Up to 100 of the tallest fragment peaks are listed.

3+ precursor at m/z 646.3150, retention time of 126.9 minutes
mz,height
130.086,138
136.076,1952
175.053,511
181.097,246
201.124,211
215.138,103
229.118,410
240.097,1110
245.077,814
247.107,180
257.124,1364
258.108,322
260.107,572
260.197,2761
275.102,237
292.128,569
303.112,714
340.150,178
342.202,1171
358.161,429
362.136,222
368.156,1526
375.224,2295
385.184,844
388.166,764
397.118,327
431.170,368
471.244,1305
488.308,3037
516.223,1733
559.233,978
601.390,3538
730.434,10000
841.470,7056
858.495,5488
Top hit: [+43.0058]-MQQQLDEYQELLDIK 0.85
Share of listed intensity explained: 89%; Protein's organism: Homo sapiens; Residues the ladder does not order: L5-Y8, I14-K15
Marked peaks:
130.086 y1-NH3
136.076 imm. Y
175.053 b1
201.124 int. LD-CO
229.118 int. LD
240.097 int. QE-H2O
245.077 int. DE
257.124 int. QQ
258.108 int. QE
260.197 y2
292.128 int. YQ
303.112 b2
340.150 int. LDE-H2O
342.202 int. LLD
358.161 int. LDE
375.224 y3
385.184 int. QQQ
431.170 b3
471.244 int. ELLD
488.308 y4
559.233 b4
601.390 y5
730.434 y6
841.470 y7-NH3
858.495 y7

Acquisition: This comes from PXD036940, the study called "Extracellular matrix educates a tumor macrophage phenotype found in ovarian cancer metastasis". Sample from Homo sapiens. The study asks whether the tumor extracellular matrix directly educates tumor-associated macrophage phenotypes in ovarian cancer omental metastasis. Patient metastatic tissues were decellularized, and their ECM composition was profiled by ECM-focused proteomics; these profiles were grouped into ECM composition groups and related to disease score and immune cell counts. Monocytes were then cultured on the decellularized tissues. Sample details: clinical group: ovarian cancer metastasis; extract: ECM enrichment, urea solubilization, trypsin digest. Proteolytic enzyme: trypsin. Acquired on Q Exactive.